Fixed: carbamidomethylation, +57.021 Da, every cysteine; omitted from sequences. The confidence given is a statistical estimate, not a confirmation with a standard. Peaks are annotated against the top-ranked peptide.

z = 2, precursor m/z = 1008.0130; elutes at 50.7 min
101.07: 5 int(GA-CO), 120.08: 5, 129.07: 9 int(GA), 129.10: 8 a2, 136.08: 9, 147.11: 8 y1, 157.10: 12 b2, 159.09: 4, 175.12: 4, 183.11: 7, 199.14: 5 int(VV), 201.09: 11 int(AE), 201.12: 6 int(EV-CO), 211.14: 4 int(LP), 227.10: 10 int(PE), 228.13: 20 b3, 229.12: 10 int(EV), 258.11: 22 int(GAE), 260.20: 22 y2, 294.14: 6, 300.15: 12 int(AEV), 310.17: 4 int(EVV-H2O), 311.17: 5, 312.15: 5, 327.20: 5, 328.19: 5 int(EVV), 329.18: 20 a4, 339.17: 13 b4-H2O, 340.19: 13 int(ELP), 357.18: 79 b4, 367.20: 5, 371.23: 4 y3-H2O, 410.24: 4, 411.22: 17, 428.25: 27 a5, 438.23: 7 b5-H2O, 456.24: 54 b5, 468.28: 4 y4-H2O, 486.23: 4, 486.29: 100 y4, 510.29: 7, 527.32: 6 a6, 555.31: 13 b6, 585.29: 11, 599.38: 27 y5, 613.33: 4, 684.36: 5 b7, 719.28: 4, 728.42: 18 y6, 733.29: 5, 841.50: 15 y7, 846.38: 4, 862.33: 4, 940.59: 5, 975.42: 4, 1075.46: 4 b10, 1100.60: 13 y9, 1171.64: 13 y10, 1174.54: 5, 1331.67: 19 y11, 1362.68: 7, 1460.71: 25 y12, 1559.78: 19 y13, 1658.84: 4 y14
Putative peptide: VGAEVVECACVIELPELK (almost certain, 99%)
Modified residues: only the fixed ones
Monoisotopic mass: 2014.0115 Da
Error: -0.0 ppm
Bond coverage: 15 of 17
Order not fixed by the main ion series: V1-G2, P15-E16

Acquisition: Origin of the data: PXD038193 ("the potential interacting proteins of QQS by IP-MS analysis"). Source species: Arabidopsis thaliana. Sample details: material: anthers; time: flower stage 12-15; genotype: QQS overexpression (35S:QQS-Flag); extract: anti-FLAG immunoprecipitation. The peptides come from proteins digested with trypsin. Acquisition: HCD on LTQ.